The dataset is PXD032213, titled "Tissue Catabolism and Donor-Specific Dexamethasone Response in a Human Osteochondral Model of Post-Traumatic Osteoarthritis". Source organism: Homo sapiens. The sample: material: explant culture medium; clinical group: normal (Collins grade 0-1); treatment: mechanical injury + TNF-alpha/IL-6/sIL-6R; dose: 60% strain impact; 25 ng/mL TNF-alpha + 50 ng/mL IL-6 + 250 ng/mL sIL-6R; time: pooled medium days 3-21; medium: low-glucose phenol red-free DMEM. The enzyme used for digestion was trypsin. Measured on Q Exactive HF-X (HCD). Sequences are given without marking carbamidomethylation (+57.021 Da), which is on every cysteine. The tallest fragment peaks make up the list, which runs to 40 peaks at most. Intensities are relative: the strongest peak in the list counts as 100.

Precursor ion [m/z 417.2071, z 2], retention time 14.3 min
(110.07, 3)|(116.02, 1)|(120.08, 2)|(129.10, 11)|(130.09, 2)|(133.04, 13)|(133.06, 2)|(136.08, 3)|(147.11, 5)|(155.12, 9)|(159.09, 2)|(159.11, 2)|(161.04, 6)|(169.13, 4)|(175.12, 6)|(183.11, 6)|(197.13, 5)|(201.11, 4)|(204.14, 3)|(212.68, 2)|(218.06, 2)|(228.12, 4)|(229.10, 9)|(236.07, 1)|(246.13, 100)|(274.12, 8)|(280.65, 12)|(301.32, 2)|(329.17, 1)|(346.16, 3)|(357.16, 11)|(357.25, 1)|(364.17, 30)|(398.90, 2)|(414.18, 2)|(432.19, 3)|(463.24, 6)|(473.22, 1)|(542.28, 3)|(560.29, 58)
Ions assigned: 129.10 = y1-H2O, 130.09 = y1-NH3, 133.04 = a1, 147.11 = y1, 169.13 = PV-CO internal, 197.13 = PV internal, 204.14 = y2, 218.06 = CG internal, 246.13 = a2, 274.12 = b2, 280.65 = y5 2+, 346.16 = y3-H2O, 357.16 = PVC internal, 364.17 = y3, 414.18 = PVCG internal, 463.24 = y4, 560.29 = y5
Possible sequences:
1. CLPVCGK	high
Mods: only the fixed ones; Monoisotopic mass: 832.3935 Da; Precursor error: +7.3 ppm; Cleavages seen: 5 of 6; Source protein: Complement C1r subcomponent (C1R, P00736); Position in protein: 447-453; Taxon: Homo sapiens; Order not fixed by the main ion series: C1-L2